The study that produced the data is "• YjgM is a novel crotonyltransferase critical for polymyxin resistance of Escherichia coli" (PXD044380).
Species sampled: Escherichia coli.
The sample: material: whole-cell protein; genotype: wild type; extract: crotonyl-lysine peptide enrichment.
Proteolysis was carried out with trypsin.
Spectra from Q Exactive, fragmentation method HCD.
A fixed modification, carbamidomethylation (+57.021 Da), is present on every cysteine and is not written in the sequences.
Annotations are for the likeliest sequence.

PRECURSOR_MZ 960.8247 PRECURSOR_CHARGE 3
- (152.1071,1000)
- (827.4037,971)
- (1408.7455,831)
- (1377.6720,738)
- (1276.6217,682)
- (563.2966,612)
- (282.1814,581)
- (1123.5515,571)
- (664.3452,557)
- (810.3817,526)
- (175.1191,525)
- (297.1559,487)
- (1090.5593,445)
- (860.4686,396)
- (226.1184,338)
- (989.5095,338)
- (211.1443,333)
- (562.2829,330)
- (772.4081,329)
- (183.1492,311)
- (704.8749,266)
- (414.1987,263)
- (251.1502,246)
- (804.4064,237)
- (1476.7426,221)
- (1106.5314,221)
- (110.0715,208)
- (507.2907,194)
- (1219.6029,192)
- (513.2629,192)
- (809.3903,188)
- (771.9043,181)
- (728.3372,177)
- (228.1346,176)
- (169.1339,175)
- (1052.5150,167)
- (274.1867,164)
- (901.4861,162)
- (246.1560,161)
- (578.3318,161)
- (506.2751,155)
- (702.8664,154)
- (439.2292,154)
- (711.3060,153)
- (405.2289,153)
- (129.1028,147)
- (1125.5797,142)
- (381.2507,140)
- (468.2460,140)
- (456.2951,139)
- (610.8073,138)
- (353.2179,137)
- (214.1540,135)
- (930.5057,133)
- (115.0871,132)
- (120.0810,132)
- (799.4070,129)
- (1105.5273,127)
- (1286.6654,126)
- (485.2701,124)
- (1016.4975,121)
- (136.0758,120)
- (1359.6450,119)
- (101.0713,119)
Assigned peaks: y1+ +R at 175.1191; y2+ +V at 274.1867; y3+ +M at 405.2289; y4+ +T at 506.2751; y5+ +G at 563.2966; y6+ +T at 664.3452; y7+ +K[+68.0262] at 860.4686; y8+ +E at 989.5095; y9+ +T at 1090.5593; y10+ +E at 1219.6029; y11+ +G at 1276.6217; y12+ +T at 1377.6720; y13+ +V at 1476.7426; b6+ at 728.3372; b7+ +V at 827.4037; b9+ +PQ at 1052.5150; b10+ +A at 1123.5515; b10++ at 562.2829; b11++ +P at 610.8073; b13++ +LA at 702.8664; y12-H2O+ at 1359.6450; b6-NH3+ at 711.3060; b7-H2O+ at 809.3903; b7-NH3+ at 810.3817; b10-NH3+ at 1106.5314; a1+ at 101.0713; a2+ at 214.1540; a7+ at 799.4070; internal-PL-CO at 183.1492; internal-PL at 211.1443; internal-PQ at 226.1184; internal-APL at 282.1814; internal-PQA at 297.1559; internal-APLA at 353.2179; internal-PLAV at 381.2507; internal-PQAPL at 507.2907; internal-PQAPLA at 578.3318; H immonium at 110.0715; Y immonium at 136.0758
Interpretation: QIYEHGVPQAPLAVTGETEK[+68.0262]TGTMVR
Confidence: 0.99
Modified residues: crotonylation on K20
Formula: C126H202N34O41S
Error: +1.2 ppm
Explained intensity: 68%
Cleavages seen: 18 of 25
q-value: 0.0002
Protein match: DNA gyrase subunit B (gyrB, P0AES7)
Position in protein: 143-168
Organism: Escherichia coli
Order not fixed by the main ion series: Q1-G6, P8-Q9, L12-A13